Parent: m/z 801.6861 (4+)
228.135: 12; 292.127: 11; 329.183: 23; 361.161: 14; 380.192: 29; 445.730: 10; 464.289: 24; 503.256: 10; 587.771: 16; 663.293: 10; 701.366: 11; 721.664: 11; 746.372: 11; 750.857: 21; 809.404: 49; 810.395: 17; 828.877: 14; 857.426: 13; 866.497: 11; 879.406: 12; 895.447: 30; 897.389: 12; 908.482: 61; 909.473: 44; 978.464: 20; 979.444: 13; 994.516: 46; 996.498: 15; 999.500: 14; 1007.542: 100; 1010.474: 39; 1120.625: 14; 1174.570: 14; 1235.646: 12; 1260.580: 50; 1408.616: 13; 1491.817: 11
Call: TNLPVTVGEGLIQVYQSGINIVVETDFGLK, probability 0.60
Observed mass: 3202.715 Da
Annotation: 329.183 b3, 445.730 y8-18^2+, 464.289 y4, 809.404 y7, 908.482 y8, 1007.542 y9, 1120.625 y10, 1491.817 y14

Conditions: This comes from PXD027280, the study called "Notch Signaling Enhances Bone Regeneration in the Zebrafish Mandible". Sample from Danio rerio. Proteins were proteolysed with trypsin. Acquired on Q Exactive HF. The software merged each recognised isotope cluster into one peak at charge 1.